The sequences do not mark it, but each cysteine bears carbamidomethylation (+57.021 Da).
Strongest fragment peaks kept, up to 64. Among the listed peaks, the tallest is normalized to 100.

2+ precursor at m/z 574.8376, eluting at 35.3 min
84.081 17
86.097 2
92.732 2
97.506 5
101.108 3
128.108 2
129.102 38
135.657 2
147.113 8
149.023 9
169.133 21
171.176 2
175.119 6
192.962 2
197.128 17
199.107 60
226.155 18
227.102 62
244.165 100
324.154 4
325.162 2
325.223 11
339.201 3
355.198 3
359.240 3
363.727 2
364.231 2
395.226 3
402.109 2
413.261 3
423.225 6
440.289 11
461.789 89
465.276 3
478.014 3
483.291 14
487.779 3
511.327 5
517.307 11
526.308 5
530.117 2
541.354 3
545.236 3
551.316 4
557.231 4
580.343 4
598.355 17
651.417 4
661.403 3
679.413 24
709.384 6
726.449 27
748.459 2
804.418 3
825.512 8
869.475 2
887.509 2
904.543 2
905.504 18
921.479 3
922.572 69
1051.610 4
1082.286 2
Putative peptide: PEPVKSAPVPK (confidence 0.99)
PTMs: none
Bond coverage: 9 of 10
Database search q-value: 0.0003
Protein match: Histone H2B type 1-M (H2BC14, Q99879)
Protein positions: 2-12
Taxon: Homo sapiens
Observed mass: 1147.661 Da
Peak identities: immonium K-NH3 = 84.081, immonium K = 101.108, y1-H2O = 129.102, y1 = 147.113, internal PV-CO = 169.133, internal PV = 197.128, a2 = 199.107, y2-H2O = 226.155, b2 = 227.102, y2 = 244.165, b3 = 324.154, y3-H2O = 325.223, b7++ = 355.198, y7++ = 363.727, a4 = 395.226, y8++ = 413.261, b4 = 423.225, y4 = 440.289, y9++ = 461.789, internal PVKSA = 483.291, y5 = 511.327, y10-H2O++ = 517.307, y10++ = 526.308, b5 = 551.316, y6-H2O = 580.343, y6 = 598.355, b7 = 709.384, y7 = 726.449, y8 = 825.512, b9-H2O = 887.509, b9 = 905.504, y9 = 922.572, y10 = 1051.610

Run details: The study covers Homo sapiens and Mus musculus. The peptides come from proteins digested with trypsin. Mass spectrometer used: Q Exactive.